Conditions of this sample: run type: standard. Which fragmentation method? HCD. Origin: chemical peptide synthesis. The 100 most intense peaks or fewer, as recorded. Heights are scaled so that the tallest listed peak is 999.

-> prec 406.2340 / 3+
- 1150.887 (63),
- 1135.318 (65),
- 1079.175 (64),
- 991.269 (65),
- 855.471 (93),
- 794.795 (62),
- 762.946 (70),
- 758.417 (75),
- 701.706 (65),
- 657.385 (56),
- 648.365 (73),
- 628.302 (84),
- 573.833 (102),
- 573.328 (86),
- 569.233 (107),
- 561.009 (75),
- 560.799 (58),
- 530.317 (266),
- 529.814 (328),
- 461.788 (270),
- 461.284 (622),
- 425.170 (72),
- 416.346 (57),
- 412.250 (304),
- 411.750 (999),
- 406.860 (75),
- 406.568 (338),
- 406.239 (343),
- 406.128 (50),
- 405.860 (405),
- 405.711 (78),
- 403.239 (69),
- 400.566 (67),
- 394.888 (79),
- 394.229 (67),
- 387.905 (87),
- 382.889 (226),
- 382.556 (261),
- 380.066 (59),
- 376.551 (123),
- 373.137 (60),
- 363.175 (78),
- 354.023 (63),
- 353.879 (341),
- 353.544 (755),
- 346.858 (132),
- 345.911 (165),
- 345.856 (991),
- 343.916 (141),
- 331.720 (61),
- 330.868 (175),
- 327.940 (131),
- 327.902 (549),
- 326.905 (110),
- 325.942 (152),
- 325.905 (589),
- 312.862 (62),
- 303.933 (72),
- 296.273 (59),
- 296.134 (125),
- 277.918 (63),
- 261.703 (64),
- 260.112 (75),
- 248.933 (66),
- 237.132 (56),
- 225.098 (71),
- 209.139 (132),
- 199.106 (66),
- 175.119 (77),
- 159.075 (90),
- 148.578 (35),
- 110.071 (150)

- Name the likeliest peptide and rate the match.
  #1 ASHVPSRLPPR (near certain)

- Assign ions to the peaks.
  - immonium H, 110.071
- b2, 159.075
- y1, 175.119
- b3, 296.134
- y9+++, 353.544
- y9+++ M+1, 353.879
- y10+++, 382.556
- y10+++ M+1, 382.889
- y7-NH3++, 403.239
- y7++, 411.750
- y7++ M+1, 412.250
- y8++, 461.284
- y8++ M+1, 461.788
- y9++, 529.814
- y9++ M+1, 530.317
- y10++, 573.328
- y10++ M+1, 573.833